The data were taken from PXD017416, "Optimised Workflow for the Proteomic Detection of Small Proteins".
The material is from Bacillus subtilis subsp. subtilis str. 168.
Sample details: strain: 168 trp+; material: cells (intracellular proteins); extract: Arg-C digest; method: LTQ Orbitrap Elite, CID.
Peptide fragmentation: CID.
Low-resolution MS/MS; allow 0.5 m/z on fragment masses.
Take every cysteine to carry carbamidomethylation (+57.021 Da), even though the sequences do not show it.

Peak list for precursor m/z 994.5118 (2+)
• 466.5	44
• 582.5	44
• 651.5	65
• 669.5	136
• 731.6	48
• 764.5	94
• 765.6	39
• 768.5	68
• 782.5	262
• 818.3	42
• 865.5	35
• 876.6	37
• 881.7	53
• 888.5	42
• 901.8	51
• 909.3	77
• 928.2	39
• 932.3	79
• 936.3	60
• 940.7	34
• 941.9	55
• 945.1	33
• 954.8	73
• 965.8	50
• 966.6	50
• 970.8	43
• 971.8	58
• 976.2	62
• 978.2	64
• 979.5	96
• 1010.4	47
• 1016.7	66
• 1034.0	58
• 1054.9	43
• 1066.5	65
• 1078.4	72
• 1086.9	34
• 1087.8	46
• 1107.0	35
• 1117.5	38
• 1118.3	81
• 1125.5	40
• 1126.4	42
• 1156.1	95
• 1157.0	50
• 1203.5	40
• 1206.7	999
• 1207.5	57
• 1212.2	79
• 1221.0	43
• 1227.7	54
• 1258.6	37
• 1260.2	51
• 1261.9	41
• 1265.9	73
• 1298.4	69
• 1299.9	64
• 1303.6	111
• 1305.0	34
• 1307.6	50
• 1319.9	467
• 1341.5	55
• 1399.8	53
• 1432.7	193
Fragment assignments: {"y10": 1206.7, "y11": 1319.9, "b8": 782.5, "y12": 1432.7, "b7": 669.5, "b8-H2O": 764.5, "y6": 768.5, "y7": 881.7, "y8": 1010.4, "y4": 582.5, "b12": 1221.0}
Sequences that fit:
- ADQAGLIIPVEISVYEDR, 99%
Modifications: none
Formula: C88H142N22O30
Bond coverage: 7 of 17
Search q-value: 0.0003
From protein: Large ribosomal subunit protein uL11 (rplK, Q06796)
Residues: 47-64
Protein's organism: Bacillus subtilis